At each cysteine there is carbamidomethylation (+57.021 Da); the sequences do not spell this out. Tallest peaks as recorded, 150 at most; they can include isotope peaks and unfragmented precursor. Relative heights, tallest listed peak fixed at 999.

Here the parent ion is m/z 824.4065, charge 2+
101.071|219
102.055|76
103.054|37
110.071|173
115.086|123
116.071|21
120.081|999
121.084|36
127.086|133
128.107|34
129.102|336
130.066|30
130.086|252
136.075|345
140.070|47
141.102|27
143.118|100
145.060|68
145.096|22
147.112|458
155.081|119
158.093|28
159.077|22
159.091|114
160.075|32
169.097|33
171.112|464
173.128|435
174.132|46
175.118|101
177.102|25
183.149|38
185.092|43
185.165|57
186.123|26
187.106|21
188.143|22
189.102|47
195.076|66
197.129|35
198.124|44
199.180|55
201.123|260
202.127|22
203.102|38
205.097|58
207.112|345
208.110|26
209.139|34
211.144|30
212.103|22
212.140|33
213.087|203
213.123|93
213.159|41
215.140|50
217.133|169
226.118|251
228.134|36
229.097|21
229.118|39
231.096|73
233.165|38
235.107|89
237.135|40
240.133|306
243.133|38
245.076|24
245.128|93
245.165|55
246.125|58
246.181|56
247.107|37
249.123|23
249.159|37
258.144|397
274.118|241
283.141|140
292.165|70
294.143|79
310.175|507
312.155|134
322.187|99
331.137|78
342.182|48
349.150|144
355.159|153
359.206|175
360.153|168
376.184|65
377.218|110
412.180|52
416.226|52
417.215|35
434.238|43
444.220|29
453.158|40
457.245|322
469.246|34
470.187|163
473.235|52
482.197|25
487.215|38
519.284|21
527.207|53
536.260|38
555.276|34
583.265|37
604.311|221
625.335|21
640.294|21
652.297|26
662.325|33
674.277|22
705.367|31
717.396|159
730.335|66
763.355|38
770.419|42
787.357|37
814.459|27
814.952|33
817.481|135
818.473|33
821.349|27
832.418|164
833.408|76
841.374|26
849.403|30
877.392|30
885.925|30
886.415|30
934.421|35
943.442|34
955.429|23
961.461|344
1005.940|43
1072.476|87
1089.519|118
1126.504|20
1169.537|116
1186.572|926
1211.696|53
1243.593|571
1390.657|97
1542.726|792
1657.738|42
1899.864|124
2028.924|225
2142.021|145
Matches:
#1 IGSFGPQEDLFFYK [confident]
Modifications: none; Molecular formula: C80H110N16O22; Intensity explained: 59%; Bonds covered: 12 of 13; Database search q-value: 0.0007; Source protein: Acetyl-CoA carboxylase (DASC09_011690, A0AAV5QGQ6); Location: 1589-1602; Neutral mass: 1646.798 Da; Residues the ladder does not order: I1-G2
Peaks accounted for: 147.11 (y1), 310.18 (y2), 457.25 (y3), 604.31 (y4), 717.40 (y5), 832.42 (y6), 961.46 (y7), 1089.52 (y8), 1186.57 (y9), 1243.59 (y10), 1390.66 (y11), 171.11 (b2), 258.14 (b3), 129.10 (y1-H2O), 130.09 (y1-NH3), 292.17 (y2-H2O), 536.26 (y8-H2O++), 1169.54 (y9-NH3), 240.13 (b3-H2O), 444.22 (b5-H2O), 143.12 (a2), 127.09 (int(GP-CO)), 145.06 (int(GS)), 155.08 (int(GP)), 177.10 (int(FG-CO)), 198.12 (int(PQ-CO)), 201.12 (int(DL-CO)), 205.10 (int(FG)), 207.11 (int(SF-CO)), 226.12 (int(PQ)), 229.12 (int(DL)), 235.11 (int(SF)), 245.08 (int(ED)), 283.14 (int(GPQ)), 349.15 (int(GSFG)), 355.16 (int(PQE)), 376.18 (int(DLF)), 412.18 (int(GPQE)), 470.19 (int(PQED)), 730.34 (int(PQEDLF)), 101.07 (immonium Q), 102.06 (immonium E), 120.08 (immonium F), 136.08 (immonium Y), 121.08 (immonium F M+1), 202.13 (int(DL-CO) M+1)

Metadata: organism=Saccharomycopsis capsularis. Sample conditions: strain: NRRL Y-17639; genotype: wild type; material: cells; medium: YPD agar; time: vegetative growth, 3 days. The protein sample was treated with trypsin for digestion. Note that the instrument was Q Exactive. The peak lists were processed by MaxQuant, which moves fragments of known charge to their 1+ m/z.